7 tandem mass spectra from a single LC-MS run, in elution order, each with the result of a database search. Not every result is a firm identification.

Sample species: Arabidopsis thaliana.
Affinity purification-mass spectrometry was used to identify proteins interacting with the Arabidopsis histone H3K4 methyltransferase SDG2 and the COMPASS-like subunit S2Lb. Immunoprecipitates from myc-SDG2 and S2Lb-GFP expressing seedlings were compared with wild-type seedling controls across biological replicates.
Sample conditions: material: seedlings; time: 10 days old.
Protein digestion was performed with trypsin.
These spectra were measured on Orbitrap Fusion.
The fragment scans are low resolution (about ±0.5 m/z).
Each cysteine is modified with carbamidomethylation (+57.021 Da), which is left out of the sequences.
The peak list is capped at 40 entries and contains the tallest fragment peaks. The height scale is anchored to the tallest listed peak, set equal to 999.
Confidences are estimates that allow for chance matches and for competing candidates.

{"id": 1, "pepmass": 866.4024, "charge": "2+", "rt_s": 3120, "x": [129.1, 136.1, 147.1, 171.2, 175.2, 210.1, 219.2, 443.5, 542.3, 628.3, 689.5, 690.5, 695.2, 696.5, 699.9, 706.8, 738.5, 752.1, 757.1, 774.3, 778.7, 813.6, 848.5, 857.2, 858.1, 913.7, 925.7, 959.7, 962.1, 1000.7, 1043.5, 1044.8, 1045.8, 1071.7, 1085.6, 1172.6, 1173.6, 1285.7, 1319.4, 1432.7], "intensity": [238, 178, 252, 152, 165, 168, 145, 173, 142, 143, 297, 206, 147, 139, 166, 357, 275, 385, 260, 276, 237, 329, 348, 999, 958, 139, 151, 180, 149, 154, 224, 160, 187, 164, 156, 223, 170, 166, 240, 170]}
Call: (ac)-KELFETDSVYDSEK
Estimated confidence: high, 85%
Next best: none found
Theoretical neutral mass: 1730.7887 Da
Share of listed intensity explained: 34%
Bonds covered: 6 of 13
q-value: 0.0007
Ion assignments: 129.1: y(1)-H2O; 136.1: imm(Y); 147.1: y(1); 171.2: b(1); 542.3: b(4)-H2O; 689.5: b(5); 857.2: parent-H2O++; 1043.5: y(9); 1172.6: y(10); 1173.6: y(10) 13C; 1319.4: y(11); 1432.7: y(12)

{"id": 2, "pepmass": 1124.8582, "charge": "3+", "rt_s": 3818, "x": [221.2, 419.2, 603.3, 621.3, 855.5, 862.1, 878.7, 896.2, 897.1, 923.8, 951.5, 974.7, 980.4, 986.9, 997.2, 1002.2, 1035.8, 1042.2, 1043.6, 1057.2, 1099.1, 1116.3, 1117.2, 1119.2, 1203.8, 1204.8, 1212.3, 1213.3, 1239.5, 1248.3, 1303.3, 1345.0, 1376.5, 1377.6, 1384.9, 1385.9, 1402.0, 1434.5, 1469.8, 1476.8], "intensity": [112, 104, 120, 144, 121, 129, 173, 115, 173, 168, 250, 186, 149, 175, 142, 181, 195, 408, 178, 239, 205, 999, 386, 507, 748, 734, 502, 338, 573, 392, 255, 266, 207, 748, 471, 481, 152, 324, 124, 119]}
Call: GM(diox)VDSVFQAPM(ox)GTGTHHAVLSSYEYVSQGLR
Estimated confidence: very low, 35%
Next best: none found
Ion assignments: 221.2: b(2); 603.3: b(6)-H2O; 621.3: b(6); 896.2: b(8); 923.8: y(16)++; 951.5: y(8); 980.4: y(27)+++; 986.9: b(19)++; 1119.2: parent-H2O+++; 1203.8: y(22)++; 1239.5: y(23)++; 1303.3: y(24)++; 1376.5: y(25)++; 1402.0: y(12); 1469.8: y(27)++

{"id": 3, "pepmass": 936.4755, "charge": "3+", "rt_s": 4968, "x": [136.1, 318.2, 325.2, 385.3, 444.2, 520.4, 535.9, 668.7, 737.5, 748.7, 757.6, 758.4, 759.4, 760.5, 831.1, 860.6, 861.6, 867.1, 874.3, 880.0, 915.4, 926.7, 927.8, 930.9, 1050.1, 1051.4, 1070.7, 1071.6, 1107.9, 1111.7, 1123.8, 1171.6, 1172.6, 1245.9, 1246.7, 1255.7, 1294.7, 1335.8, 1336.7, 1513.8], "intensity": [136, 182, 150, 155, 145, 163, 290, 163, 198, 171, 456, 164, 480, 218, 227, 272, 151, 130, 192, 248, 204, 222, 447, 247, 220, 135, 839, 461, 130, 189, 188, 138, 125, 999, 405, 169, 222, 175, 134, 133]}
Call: AGEYVN(deam)AIGAYLAPSGTTPLTPATQSQK
Estimated confidence: high, 85%
Next best: none found
Theoretical neutral mass: 2806.4025 Da
Share of listed intensity explained: 46%
Bonds covered: 7 of 27
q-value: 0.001
Ion assignments: 136.1: imm(Y); 318.2: b(6)++; 520.4: b(5); 535.9: y(10)++; 748.7: y(15)-H2O++; 757.6: y(15)++; 759.4: y(7); 760.5: y(7) 13C; 860.6: y(8); 861.6: y(8) 13C; 1070.7: y(10); 1071.6: y(10) 13C; 1171.6: y(11); 1172.6: y(11) 13C; 1255.7: y(12)-NH3; 1294.7: b(13); 1513.8: y(15)

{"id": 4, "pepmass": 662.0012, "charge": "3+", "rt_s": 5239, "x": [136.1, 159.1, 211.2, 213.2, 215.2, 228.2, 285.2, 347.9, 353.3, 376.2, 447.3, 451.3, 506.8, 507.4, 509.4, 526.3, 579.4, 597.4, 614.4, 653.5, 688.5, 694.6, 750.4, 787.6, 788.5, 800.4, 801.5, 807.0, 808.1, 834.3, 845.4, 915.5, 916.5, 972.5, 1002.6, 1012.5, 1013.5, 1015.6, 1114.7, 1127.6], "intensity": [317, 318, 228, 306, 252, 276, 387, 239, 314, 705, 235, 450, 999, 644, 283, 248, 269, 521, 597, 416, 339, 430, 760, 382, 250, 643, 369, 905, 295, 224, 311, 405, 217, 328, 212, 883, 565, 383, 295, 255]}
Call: unassigned

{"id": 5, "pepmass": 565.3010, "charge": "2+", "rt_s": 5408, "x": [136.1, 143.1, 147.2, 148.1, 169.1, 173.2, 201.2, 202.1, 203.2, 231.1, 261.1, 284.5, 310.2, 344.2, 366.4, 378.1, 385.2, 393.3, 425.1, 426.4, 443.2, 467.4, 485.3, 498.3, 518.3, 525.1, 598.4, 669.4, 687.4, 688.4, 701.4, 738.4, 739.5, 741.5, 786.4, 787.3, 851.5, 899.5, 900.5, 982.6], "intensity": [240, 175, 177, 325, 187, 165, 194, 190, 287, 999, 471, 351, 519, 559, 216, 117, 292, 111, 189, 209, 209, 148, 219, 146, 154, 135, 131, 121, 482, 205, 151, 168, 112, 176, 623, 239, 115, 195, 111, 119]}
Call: (+26)-FGIVYVDYK
Estimated confidence: high, 90%
Next best: none found
Theoretical neutral mass: 1128.5855 Da
Share of listed intensity explained: 51%
Bonds covered: 6 of 8
Ion assignments: 136.1: imm(Y); 147.2: y(1); 203.2: a(2); 231.1: b(2); 310.2: y(2); 344.2: b(3); 425.1: y(3); 443.2: b(4); 687.4: y(5); 688.4: y(5) 13C; 786.4: y(6); 787.3: y(6) 13C; 899.5: y(7); 900.5: y(7) 13C

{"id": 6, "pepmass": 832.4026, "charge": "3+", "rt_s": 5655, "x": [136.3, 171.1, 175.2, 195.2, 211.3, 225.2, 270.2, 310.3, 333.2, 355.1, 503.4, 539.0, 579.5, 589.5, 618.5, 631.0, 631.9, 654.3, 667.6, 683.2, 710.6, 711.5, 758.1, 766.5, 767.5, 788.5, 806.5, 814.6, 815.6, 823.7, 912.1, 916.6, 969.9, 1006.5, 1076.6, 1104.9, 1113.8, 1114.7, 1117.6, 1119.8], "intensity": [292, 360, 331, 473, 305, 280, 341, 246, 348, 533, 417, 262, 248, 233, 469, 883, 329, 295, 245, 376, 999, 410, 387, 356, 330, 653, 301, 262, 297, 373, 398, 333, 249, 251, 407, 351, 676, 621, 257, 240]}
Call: GLVPLVGSYDESW(ox)CQGLDGLASR
Estimated confidence: low, 55%
Next best: none found
Ion assignments: 136.3: imm(Y); 171.1: b(2); 175.2: y(1); 270.2: b(3); 333.2: y(3); 503.4: y(5); 539.0: y(10)++; 579.5: b(6); 618.5: y(6); 683.2: y(12)++; 710.6: b(13)++; 788.5: y(8); 916.6: y(9); 1076.6: y(10); 1113.8: y(20)++; 1117.6: b(21)++

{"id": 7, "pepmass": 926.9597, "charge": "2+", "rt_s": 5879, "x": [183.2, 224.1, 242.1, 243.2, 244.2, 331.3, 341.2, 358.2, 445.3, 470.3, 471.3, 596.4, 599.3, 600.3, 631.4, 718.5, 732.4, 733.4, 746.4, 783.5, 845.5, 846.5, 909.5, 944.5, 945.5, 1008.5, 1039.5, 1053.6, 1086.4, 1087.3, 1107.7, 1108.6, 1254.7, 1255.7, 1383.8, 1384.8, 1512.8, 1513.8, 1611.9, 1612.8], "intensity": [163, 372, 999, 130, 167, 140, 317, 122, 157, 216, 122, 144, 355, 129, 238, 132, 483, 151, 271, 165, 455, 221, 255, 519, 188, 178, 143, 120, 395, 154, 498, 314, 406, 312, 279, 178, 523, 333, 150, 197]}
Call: (ac)-AQVEEFYVITWNSPK
Estimated confidence: high, 85%
Next best: none found
Theoretical neutral mass: 1851.9043 Da
Share of listed intensity explained: 83%
Bonds covered: 12 of 14
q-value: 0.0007
Ion assignments: 224.1: b(2)-H2O; 242.1: b(2); 244.2: y(2); 331.3: y(3); 341.2: b(3); 445.3: y(4); 470.3: b(4); 599.3: b(5); 600.3: b(5) 13C; 631.4: y(5); 718.5: a(6); 732.4: y(6); 733.4: y(6) 13C; 746.4: b(6); 845.5: y(7); 846.5: y(7) 13C; 909.5: b(7); 944.5: y(8); 945.5: y(8) 13C; 1008.5: b(8); 1107.7: y(9); 1108.6: y(9) 13C; 1254.7: y(10); 1255.7: y(10) 13C; 1383.8: y(11); 1384.8: y(11) 13C; 1512.8: y(12); 1513.8: y(12) 13C; 1611.9: y(13)